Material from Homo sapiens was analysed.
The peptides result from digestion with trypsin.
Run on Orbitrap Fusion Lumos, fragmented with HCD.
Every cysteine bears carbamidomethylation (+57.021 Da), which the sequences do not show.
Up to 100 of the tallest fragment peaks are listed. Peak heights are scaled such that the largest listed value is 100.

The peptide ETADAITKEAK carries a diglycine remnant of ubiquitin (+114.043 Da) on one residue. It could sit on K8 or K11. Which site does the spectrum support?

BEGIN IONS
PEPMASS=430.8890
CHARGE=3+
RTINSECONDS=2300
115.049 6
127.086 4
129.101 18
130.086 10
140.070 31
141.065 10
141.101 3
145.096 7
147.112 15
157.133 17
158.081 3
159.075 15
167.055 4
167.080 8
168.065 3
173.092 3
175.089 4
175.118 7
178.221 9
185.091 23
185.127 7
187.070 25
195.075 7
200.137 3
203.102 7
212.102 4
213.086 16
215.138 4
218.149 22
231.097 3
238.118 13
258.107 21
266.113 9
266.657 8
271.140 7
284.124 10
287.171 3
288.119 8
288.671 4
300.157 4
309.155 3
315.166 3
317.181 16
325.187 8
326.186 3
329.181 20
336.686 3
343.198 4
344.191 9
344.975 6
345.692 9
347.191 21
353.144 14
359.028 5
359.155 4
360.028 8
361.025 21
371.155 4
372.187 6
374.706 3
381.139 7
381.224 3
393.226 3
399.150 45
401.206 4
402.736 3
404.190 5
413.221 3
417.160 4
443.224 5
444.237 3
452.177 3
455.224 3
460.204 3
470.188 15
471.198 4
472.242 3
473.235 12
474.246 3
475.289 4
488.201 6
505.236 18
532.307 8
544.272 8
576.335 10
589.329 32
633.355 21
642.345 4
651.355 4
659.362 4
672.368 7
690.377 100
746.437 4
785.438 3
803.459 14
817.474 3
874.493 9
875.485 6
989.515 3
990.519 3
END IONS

Localization to K8 is in line with y1 at 147.112, y2 at 218.149 and y3 at 347.191; localization to K11 is not. The site is K8, and the peptide is written ETADAITK[GG]EAK.

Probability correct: 99%
Explained peaks:
129.101  y1-H2O
130.086  y1-NH3
147.112  y1
200.137  y2-H2O
203.102  a2
213.086  b2-H2O
218.149  y2
231.097  b2
258.107  internal ADA
284.124  b3-H2O
288.119  internal TAD
329.181  y3-H2O
336.686  y5-H2O(2+)
345.692  y5(2+)
347.191  y3
359.155  internal TADA
393.226  y6-H2O(2+)
399.150  b4-H2O
417.160  b4
443.224  internal K[GG]EA
455.224  internal TK[GG]E-H2O
460.204  a5
470.188  b5-H2O
473.235  internal TK[GG]E
488.201  b5
544.272  internal TK[GG]EA
589.329  y4
672.368  y5-H2O
690.377  y5
803.459  y6
874.493  y7
989.515  y8
990.519  y8 M+1